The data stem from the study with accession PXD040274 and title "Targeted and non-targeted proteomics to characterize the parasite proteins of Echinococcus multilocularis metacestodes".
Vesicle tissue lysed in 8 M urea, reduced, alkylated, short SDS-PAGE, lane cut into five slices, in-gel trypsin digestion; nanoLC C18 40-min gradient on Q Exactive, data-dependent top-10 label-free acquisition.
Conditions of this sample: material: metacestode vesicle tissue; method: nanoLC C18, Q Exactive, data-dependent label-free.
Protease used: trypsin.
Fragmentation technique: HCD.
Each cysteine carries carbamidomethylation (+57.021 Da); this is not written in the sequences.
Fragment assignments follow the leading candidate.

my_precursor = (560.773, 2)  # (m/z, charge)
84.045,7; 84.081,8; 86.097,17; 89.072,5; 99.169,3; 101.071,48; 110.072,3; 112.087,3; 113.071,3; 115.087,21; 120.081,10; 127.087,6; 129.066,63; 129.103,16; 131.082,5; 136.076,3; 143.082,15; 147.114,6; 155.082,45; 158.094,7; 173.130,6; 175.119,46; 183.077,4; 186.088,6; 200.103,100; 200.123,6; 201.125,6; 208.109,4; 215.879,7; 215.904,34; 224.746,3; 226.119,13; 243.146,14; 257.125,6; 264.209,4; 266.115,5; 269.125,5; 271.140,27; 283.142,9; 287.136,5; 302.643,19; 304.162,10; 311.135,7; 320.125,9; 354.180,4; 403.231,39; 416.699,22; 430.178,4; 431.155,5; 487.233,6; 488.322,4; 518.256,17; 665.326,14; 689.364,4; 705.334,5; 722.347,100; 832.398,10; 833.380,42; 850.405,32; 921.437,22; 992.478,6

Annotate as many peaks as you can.
175.119	y1
304.162	y2
403.231	y3
518.256	y4
665.326	y5
722.347	y6
850.405	y7
921.437	y8
992.478	y9
129.066	b2
200.103	b3
271.140	b4
158.094	y1-NH3
287.136	y2-NH3
832.398	y7-H2O
833.380	y7-NH3
416.699	y7-H2O²⁺
101.071	a2
243.146	a4
115.087	int AA-CO
143.082	int AA
186.088	int QG
257.125	int AQG
320.125	int GFD
84.045	immonium E-H2O
112.087	immonium R-NH3
120.081	immonium F

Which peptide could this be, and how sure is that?
GAAAQGFDVER
Conf.: almost certain

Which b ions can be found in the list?
b2, b3 and b4.

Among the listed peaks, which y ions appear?
y1, y2, y3, y4, y5, y6, y7, y8 and y9.

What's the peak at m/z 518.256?
That peak, m/z 518.256, is y4: the last 4 residues (DVER), charge 1+.